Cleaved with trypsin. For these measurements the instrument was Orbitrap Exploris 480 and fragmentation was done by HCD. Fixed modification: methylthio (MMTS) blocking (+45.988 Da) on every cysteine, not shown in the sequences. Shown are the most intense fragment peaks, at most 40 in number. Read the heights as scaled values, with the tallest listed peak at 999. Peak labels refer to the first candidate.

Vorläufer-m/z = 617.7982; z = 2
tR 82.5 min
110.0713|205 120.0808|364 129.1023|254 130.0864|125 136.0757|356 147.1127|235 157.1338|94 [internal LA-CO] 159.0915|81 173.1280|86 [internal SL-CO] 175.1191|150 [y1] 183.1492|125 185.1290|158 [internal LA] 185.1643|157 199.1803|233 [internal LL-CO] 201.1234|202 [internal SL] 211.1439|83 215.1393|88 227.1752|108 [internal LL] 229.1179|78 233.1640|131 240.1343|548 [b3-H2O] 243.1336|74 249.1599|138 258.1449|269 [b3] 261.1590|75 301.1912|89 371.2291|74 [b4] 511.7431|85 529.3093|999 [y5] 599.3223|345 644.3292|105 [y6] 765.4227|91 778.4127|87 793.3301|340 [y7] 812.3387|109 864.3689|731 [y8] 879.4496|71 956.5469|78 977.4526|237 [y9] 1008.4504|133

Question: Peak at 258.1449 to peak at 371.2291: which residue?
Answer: The residue mass of leucine or isoleucine (L/I) is 113.0841, which matches the gap of 113.0842.

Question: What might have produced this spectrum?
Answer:
1) GSLLACDPGLSR, probability 0.99

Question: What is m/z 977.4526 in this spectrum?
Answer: The m/z 977.4526 peak is y9, meaning the last 9 residues (LACDPGLSR), charge 1+.

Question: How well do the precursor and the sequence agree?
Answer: m/z calculated: 617.7996. Resulting error: -2.2 ppm.

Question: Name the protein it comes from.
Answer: Integrin subunit alpha L (Itgal, F1LP44), residues 102 to 113.